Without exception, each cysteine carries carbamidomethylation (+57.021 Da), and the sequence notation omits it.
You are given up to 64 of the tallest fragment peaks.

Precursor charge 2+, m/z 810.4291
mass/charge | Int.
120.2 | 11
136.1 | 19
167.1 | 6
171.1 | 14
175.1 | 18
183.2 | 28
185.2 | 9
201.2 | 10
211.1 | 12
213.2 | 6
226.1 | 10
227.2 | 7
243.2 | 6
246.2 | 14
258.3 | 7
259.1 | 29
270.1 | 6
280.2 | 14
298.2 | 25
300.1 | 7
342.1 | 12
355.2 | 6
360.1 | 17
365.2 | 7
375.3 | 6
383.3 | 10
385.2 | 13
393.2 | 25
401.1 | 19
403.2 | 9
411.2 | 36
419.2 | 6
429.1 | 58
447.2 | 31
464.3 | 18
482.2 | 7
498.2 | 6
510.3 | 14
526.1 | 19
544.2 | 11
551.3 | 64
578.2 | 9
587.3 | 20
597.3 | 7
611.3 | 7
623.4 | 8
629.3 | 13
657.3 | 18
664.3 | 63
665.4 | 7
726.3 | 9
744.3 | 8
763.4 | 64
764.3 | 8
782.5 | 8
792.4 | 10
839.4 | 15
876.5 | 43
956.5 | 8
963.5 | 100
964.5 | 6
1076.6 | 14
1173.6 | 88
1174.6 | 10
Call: [Glu->pyro-Glu]-EM[Oxidation]TSPLSLVISAFAR - 75%
Measured neutral mass: 1618.844 Da
What each peak is:
963.5: y9
1173.6: y11
763.4: y7
551.3: y5
664.3: y6
429.1: b4-18
876.5: y8
447.2: b4
259.1: b2
393.2: y3
587.3: y11^2
526.1: b5-18
657.3: b6
464.3: y4
175.1: y1
360.1: b3
839.4: b8-18
246.2: y2
1076.6: y10
629.3: a6
342.1: b3-18
120.2: immonium F
544.2: b5
1174.6: y11 isotope
726.3: b7-18
956.5: b9
744.3: b7
764.3: y7 isotope
482.2: y9^2
665.4: y6 isotope
419.2: a4
375.3: y3-18
964.5: y9 isotope

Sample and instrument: The sample originates from Salmonella phage SPN3US. The sample: material: cells; medium: M9CA medium with glucose. Protein digestion was performed with trypsin. Spectrometer: Orbitrap Fusion Lumos. Fragment masses are of low resolution, good to about 0.5 m/z.